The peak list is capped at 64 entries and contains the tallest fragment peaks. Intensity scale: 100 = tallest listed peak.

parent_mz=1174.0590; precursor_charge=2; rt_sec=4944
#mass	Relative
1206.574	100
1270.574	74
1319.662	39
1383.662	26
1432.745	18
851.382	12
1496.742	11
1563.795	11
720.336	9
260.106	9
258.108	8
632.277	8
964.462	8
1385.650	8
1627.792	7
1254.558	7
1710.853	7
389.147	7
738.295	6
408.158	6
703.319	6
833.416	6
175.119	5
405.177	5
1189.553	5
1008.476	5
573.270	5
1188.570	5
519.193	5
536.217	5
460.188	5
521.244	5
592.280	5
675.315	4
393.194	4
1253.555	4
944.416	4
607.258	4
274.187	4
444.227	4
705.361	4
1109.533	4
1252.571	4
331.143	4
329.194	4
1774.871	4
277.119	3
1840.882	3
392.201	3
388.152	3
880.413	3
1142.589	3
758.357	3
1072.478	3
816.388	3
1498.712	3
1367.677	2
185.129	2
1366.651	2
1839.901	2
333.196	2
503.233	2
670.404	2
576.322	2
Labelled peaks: y1 +R (175.119), y3 +AM(ox) (393.194), y8 (944.416), y10 +GA (1072.478), y12 +PT (1270.574), y13 +L (1383.662), y14 +I (1496.742), y15 +M (1627.792), y16 +F (1774.871), b2 +LA (185.129), b4 +MQ (444.227), b5 +E (573.270), b6 +F (720.336), b7 +M (851.382), b8 +I (964.462), y3-CH4SO (329.194), y8-CH4SO (880.413), y10-CH4SO (1008.476), y12-CH4SO (1206.574), y12-H2O (1252.571), y12-NH3 (1253.555), y13-CH4SO (1319.662), y14-CH4SO (1432.745), y15-CH4SO (1563.795), y16-CH4SO (1710.853), y17-CH4SO (1839.901), b6-NH3 (703.319), AMQ internal (331.143), MQE internal (389.147), FMI internal (392.201), QEF internal (405.177), EFM internal (408.158), AMQE internal (460.188), EFMI internal (521.244), MQEF internal (536.217)
Sequences that fit:
1. LAMQEFMILPTGASSFTEAM(ox)R 0.99
Formula: C102H163N25O32S3
Precursor error: -1.0 ppm
Backbone bonds with an ion: 11 of 20
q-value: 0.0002
Source protein: Enolase (DPMN_159151, A0A9D4IQG2)
Location: 163-183
Organism: Dreissena polymorpha
Neutral mass: 2346.103 Da

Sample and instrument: Origin (species): Dreissena polymorpha. Protease for the digest: trypsin. Which instrument? Q Exactive HF.